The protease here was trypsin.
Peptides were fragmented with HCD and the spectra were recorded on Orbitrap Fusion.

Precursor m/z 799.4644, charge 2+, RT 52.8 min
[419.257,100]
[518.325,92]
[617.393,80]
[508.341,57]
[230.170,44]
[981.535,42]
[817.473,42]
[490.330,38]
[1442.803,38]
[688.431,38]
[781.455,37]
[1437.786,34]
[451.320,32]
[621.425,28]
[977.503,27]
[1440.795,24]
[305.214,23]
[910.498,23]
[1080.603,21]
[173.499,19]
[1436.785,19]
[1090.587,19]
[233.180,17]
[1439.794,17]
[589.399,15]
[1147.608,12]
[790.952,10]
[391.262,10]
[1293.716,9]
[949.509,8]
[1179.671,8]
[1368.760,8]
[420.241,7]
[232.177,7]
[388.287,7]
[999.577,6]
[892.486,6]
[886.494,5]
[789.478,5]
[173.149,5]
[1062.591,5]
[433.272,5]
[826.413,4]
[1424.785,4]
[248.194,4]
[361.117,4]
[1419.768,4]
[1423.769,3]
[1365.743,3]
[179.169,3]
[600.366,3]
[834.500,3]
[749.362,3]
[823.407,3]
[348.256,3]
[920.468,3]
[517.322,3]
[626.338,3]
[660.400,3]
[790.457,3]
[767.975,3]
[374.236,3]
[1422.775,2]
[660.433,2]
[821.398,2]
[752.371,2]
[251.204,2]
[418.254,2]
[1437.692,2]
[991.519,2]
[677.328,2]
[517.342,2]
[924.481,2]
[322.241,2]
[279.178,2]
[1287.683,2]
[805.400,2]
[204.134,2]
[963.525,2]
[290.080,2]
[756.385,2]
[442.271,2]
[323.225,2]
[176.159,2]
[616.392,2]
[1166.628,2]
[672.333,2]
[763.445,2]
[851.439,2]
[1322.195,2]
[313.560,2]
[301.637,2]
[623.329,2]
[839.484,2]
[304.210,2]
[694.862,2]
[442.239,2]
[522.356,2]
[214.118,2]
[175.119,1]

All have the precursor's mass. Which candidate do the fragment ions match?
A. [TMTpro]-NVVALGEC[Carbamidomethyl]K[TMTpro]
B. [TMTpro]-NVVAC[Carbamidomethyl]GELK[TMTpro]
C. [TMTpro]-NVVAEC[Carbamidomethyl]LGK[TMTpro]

Answer: C
b and y ions matched in the spectrum: 10 for A, 10 for B and 16 for C.

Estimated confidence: almost certain, 99%
Peak identities:
internal EC[Carbamidomethyl]	290.080
cleaved tag	305.214
internal AEC[Carbamidomethyl]	361.117
a1	391.262
b1	419.257
y1	451.320
a2	490.330
y2	508.341
b2	518.325
a3	589.399
b3-17	600.366
b3	617.393
y3	621.425
a4	660.433
b4	688.431
y4-18	763.445
y4	781.455
a5	789.478
precursor-18^2	790.457
precursor-17^2	790.952
b5	817.473
y5-18	892.486
y5	910.498
a6	949.509
y6-18	963.525
b6	977.503
y6	981.535
y7-18	1062.591
y7	1080.603
b7	1090.587
b8	1147.608
y8	1179.671